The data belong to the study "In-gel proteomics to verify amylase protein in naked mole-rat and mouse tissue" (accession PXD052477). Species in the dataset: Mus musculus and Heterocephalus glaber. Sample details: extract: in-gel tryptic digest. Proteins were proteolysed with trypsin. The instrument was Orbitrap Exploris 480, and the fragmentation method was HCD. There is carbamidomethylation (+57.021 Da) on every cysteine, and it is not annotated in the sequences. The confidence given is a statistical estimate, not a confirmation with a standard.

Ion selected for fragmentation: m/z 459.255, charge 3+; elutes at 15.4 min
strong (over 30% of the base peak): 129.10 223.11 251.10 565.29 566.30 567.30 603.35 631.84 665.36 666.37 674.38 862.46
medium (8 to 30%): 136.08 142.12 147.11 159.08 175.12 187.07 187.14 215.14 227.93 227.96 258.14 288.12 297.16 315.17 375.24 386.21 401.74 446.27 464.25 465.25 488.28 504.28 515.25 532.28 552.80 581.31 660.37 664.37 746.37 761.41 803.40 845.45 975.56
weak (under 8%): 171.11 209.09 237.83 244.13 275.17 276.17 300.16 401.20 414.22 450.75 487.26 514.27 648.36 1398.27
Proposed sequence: ITGEITTKQEQK
Reliability: secure
Bond coverage: 10 of 11
Fragment assignments:
y1-H2O: 129.10
y1: 147.11
a2: 187.14
b2: 215.14
y2-NH3: 258.14
y2: 275.17
TGE internal: 288.12
GEI internal: 300.16
y3-H2O: 386.21
b4: 401.20
TKQE internal: 487.26
y8²⁺: 488.28
y4-H2O: 514.27
y4-NH3: 515.25
y4: 532.28
y9²⁺: 552.80
y10²⁺: 581.31
y11²⁺: 631.84
y5: 660.37
y6: 761.41
y7-NH3: 845.45
y7: 862.46
y8: 975.56